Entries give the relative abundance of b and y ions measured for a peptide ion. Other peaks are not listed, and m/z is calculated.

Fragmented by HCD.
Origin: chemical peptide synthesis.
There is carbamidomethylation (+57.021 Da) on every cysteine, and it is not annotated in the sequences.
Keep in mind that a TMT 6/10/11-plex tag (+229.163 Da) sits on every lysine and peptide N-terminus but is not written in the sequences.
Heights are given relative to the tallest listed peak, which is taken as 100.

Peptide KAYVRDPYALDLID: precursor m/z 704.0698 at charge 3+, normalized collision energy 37
134.045 2.7% = y1 | 247.129 17.3% = y2 | 294.218 4.0% = b1(2+)
329.736 2.7% = b2(2+) | 411.268 2.7% = b3(2+) | 460.802 2.7% = b4(2+)
538.853 5.3% = b5(2+) | 587.428 5.3% = b1 | 596.366 38.7% = b6(2+)
644.893 1.3% = b7(2+) | 726.424 8.0% = b8(2+) | 761.943 16.0% = b9(2+)
818.485 8.0% = b10(2+) | 875.998 100.0% = b11(2+) | 932.540 4.0% = b12(2+)

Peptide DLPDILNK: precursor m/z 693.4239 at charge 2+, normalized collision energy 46
345.197 100.0% = b1 | 376.276 12.0% = y1 | 458.281 18.0% = b2
490.319 12.0% = y2 | 555.334 2.0% = b3 | 603.403 8.0% = y3
670.361 35.0% = b4 | 716.487 4.0% = y4 | 783.445 3.0% = b5
831.514 1.0% = y5 | 928.567 3.0% = y6

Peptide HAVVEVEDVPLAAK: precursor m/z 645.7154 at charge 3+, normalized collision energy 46
184.118 1.0% = b1(2+) | 219.637 5.0% = b2(2+) | 269.171 17.0% = b3(2+)
318.705 15.0% = b4(2+) | 367.229 50.0% = b1 | 376.276 39.0% = y1
383.226 19.0% = b5(2+) | 432.761 1.0% = b6(2+) | 438.266 93.0% = b2
447.313 45.0% = y2 | 518.350 68.0% = y3 | 537.335 100.0% = b3
631.434 25.0% = y4 | 636.403 42.0% = b4 | 728.487 34.0% = y5
765.446 52.0% = b5 | 864.514 6.0% = b6 | 993.557 3.0% = b7
1108.584 9.0% = b8